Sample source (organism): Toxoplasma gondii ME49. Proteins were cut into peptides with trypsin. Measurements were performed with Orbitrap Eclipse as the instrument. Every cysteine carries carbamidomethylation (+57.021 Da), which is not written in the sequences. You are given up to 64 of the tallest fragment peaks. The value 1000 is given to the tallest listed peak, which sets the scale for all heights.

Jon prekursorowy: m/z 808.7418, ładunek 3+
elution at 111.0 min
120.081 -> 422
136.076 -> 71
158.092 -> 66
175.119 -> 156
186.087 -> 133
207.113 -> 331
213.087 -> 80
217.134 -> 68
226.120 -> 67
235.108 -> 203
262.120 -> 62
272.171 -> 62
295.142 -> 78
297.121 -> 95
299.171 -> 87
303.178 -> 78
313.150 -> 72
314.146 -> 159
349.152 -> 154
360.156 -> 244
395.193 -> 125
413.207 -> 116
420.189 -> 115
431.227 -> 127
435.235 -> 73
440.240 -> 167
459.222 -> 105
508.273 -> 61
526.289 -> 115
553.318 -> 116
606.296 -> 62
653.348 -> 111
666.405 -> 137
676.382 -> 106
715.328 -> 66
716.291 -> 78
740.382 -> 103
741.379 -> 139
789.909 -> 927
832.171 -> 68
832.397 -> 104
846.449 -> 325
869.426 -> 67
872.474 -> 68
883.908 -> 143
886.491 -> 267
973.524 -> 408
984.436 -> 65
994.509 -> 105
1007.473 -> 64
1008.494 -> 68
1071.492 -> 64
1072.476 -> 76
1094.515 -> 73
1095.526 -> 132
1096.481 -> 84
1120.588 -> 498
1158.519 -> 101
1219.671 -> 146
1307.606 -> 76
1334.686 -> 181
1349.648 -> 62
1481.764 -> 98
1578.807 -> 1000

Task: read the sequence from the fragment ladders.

The precursor m/z of 808.7418 at charge 3+ translates to a neutral mass of 2423.204 Da.

In the y series, reading runs from the C-terminus and begins at water plus a proton (19.018):
y1 175.119: +156.101 = R
y2 303.178: +128.059 = Q
y3 440.240: +137.062 = H
y4 553.318: +113.078 = L/I
y5 666.405: +113.087 = L/I
y7 886.491: +220.086 = a gap that could be G + Y
y8 973.524: +87.033 = S
y9 1120.588: +147.064 = F
y10 1219.671: +99.083 = V
y11 1334.686: +115.015 = D
y12 1481.764: +147.078 = F
y13 1578.807: +97.043 = P
Final y -> MH+: 845.40 = a gap that this step does not resolve

The b-ion series, read from the N-terminus, with a start of 1.007 (one proton):
b2 235.108: +234.101 = a gap that could be A + Y, or F + S, or H + P
b3 349.152: +114.044 = N
b4 420.189: +71.037 = A

The complement of y 1578.807 lies 426.22 from b 420.189: a gap that this step does not resolve

The steps fix [gap 234.101]NA[gap 426.22]PFDVFS[gap 220.086]LLHQR, where a mass stands for residues that they leave open. Leu and Ile weigh the same, so both are written L.

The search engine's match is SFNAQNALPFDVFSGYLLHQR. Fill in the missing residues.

234.101 Da is SF, whose residues add up to 234.100.
426.22 Da is QNAL, whose residues add up to 426.223.
220.086 Da is GY, whose residues add up to 220.085.
Calculated mass 2423.202 Da; observed 2423.204 Da.

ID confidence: near certain
Assigned peaks: 1578.807 is y13 | 789.909 is y13++ | 1120.588 is y9 | 120.081 is immonium F | 973.524 is y8 | 207.113 is a2 | 846.449 is y14++ | 886.491 is y7 | 360.156 is int(PFD) | 235.108 is b2 | 1334.686 is y11 | 440.240 is y3 | 314.146 is int(NAQ) | 175.119 is y1 | 349.152 is b3 | 1219.671 is y10 | 741.379 is y12++ | 666.405 is y5 | 186.087 is int(NA) | 553.318 is y4 | 420.189 is b4 | 459.222 is int(PFDV) | 994.509 is y17-NH3++ | 1481.764 is y12 | 299.171 is int(NAL) | 303.178 is y2 | 435.235 is y7-NH3++ | 136.076 is immonium Y | 158.092 is y1-NH3 | 262.120 is int(FN) | 606.296 is int(PFDVF)